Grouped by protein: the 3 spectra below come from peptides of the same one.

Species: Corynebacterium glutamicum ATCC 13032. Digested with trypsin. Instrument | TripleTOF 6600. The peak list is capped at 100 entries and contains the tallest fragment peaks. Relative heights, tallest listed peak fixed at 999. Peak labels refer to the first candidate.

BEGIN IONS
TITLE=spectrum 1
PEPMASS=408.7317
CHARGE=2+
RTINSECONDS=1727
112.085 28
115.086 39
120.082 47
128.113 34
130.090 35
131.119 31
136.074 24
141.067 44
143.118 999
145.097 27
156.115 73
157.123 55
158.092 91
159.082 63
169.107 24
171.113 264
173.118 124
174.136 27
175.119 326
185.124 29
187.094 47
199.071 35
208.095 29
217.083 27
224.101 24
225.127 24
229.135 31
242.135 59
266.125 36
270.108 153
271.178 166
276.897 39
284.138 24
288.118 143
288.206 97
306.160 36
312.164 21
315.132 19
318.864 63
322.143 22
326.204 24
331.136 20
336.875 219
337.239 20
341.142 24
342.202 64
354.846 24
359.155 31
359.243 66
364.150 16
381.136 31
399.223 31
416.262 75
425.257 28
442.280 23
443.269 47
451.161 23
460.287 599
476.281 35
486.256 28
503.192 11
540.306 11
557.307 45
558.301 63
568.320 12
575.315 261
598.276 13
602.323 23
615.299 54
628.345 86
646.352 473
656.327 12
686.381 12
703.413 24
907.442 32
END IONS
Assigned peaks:
mz,ion
175.119,y1
288.206,y2
359.243,y3
460.287,y4
575.315,y5
646.352,y6
171.113,b2
158.092,y1-17
271.178,y2-17
442.280,y4-18
557.307,y5-18
628.345,y6-18
143.118,a2
199.071,int(DT-18)
217.083,int(DT)
270.108,int(ADT-18)
288.118,int(ADT)
359.155,int(ADTA)
112.085,imm(R-17)
Candidate peptides: {"GLADTALR": "99%"}

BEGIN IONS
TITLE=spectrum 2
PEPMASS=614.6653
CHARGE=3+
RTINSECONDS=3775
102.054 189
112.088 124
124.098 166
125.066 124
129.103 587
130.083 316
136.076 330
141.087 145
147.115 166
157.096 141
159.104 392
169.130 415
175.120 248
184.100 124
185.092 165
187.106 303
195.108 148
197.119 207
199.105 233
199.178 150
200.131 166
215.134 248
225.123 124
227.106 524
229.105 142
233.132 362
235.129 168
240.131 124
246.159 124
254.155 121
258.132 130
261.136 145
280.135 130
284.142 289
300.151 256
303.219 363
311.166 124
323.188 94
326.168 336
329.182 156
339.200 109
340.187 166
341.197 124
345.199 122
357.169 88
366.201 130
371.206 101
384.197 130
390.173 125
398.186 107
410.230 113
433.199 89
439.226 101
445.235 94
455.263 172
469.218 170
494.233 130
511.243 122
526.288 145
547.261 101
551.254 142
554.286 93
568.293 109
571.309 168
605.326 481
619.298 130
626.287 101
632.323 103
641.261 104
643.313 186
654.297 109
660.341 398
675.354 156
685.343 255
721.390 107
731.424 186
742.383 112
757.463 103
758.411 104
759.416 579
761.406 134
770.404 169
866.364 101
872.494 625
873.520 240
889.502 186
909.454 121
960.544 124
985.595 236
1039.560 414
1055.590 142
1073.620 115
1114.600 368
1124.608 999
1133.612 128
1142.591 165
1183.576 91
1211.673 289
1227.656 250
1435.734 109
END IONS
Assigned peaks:
mz,ion
175.120,y1
303.219,y2
660.341,y5
759.416,y6
872.494,y7
985.595,y8
1114.600,y9
1211.673,y10
390.173,b3
643.313,y5-17
742.383,y6-17
371.206,y6-18^2
233.132,a2
112.088,imm(R-17)
Candidate peptides: {"M(ox)IELGAPEIIVNNEKR": "99%"}

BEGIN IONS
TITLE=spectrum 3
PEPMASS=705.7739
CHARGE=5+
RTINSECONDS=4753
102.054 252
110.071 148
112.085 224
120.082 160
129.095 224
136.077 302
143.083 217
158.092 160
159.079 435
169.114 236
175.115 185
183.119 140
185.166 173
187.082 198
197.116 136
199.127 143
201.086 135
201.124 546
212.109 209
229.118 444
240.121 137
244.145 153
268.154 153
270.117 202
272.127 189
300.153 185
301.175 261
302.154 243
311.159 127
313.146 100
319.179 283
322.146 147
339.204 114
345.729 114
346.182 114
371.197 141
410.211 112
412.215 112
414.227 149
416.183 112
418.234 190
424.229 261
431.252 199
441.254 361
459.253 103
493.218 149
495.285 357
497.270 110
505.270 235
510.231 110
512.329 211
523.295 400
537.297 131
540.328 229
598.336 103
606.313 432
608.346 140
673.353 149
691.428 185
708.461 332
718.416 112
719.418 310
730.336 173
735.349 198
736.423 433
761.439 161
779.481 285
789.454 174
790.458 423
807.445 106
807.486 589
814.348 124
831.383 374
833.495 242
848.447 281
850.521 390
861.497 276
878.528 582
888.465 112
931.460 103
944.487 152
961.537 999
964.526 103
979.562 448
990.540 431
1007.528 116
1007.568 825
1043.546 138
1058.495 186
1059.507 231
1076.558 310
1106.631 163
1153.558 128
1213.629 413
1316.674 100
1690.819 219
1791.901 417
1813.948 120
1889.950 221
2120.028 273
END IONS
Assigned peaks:
mz,ion
418.234,y4
505.270,y5
606.313,y6
735.349,y7
848.447,y8
961.537,y9
1076.558,y10
1213.629,y11
1690.819,y15
1791.901,y16
1153.558,y22^2
441.254,b4
540.328,b5
807.486,b8
878.528,b9
1007.568,b10
1106.631,b11
1007.528,b29^3
944.487,y9-17
424.229,b4-17
523.295,b5-17
719.418,b7-17
790.458,b8-17
861.497,b9-17
431.252,b9-17^2
990.540,b10-17
495.285,b10-18^2
158.092,a2
512.329,a5
850.521,a9
979.562,a10
143.083,int(AA)
201.086,int(AE)
201.124,int(VT)
229.118,int(EV)
300.153,int(AEV)
339.204,int(PVAA)
102.054,imm(E)
110.071,imm(H)
136.077,imm(Y)
Candidate peptides: {"QGVRVPVAAEVLDATGAVTGYTRHDLIETSVSGR": "99%"}

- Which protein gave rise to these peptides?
  DNA-directed RNA polymerase subunit beta' (rpoC, Q8NT25).

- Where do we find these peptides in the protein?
  MIELGAPEIIVNNEKR (357-372), GLADTALR (869-876), QGVRVPVAAEVLDATGAVTGYTRHDLIETSVSGR (905-938).

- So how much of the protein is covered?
  The coverage comes to 58 of 1333 residues, or 4%.